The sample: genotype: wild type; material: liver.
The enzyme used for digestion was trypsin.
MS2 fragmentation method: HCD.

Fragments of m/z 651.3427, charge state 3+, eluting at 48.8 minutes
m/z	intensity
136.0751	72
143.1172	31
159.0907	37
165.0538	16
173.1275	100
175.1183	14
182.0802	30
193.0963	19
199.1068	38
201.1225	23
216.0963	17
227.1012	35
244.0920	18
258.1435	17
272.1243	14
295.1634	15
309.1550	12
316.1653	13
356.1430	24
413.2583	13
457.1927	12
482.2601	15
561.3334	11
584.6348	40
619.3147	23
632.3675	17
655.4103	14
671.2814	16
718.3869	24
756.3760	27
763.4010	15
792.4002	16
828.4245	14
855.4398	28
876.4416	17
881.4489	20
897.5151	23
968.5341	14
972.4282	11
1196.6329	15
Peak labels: 173.1275 (a2), 584.6348 (y15 3+), 855.4398 (y7), 756.3760 (b7), 356.1430 (internal PEE), 619.3147 (y5), 201.1225 (b2), 876.4416 (y15 2+), 671.2814 (internal PEETVD), 763.4010 (y13 2+), 482.2601 (y4), 1196.6329 (b11), 968.5341 (y8), 457.1927 (internal PEET)
Peptide candidates:
1) SLPEETVDLIVHHTSFK, probability 0.99
PTMs: none
Bond coverage: 8 of 16
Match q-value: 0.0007
Neutral mass: 1951.006 Da
Order not shown by the fragments: S1-L2, P3-E4, E5-V7, D8-L9, T14-K17